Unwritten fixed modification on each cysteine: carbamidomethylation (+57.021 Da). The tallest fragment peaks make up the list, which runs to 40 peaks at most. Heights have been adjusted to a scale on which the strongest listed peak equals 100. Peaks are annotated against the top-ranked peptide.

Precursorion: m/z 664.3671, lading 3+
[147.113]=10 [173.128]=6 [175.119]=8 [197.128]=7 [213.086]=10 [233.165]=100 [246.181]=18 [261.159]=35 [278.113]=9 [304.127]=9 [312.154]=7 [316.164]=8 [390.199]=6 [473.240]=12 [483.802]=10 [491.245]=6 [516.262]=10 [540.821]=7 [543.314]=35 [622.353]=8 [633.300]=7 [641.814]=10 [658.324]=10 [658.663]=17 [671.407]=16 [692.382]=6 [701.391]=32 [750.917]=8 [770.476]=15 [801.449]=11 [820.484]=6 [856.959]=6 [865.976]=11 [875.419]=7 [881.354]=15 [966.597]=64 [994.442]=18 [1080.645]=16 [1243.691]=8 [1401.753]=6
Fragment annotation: 147.113 [y1 +K], 246.181 [y2 +V], 543.314 [y5 +PAE], 671.407 [y6 +K], 770.476 [y7 +V], 966.597 [y9 +PV], 483.802 [y9²⁺], 1080.645 [y10 +N], 540.821 [y10²⁺], 1243.691 [y11 +Y], 622.353 [y11²⁺], 1401.753 [y13 +GT], 701.391 [y13²⁺], 750.917 [y14²⁺ +V], 801.449 [y15²⁺ +T], 865.976 [y16²⁺ +E], 261.159 [b2 +FI], 390.199 [b3 +E], 491.245 [b4 +T], 692.382 [y13-H2O²⁺], 856.959 [y16-H2O²⁺], 473.240 [b4-H2O], 233.165 [a2], 197.128 [int(PV)], 278.113 [int(YN)]
Candidate: FIETVGTYNPVVKPAEVK (confident)
Molecular formula: C93H147N21O27 | Calculated monoisotopic mass: 1990.0775 Da | Share of listed intensity explained: 76% | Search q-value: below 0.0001 | Taxon: Bacillus atrophaeus | Observed mass: 1990.079 Da | Order not fixed by the main ion series: F1-I2, G6-T7, P10-V11, P14-E16

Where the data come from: The specimen is from Bacillus atrophaeus ATCC 9372. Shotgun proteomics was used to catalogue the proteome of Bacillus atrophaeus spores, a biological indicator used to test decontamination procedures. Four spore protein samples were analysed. The sample: strain: ATCC 9372; material: spores; extract: SDS-PAGE single band, trypsin digest. Cleaved with trypsin. The instrument used was Q Exactive HF.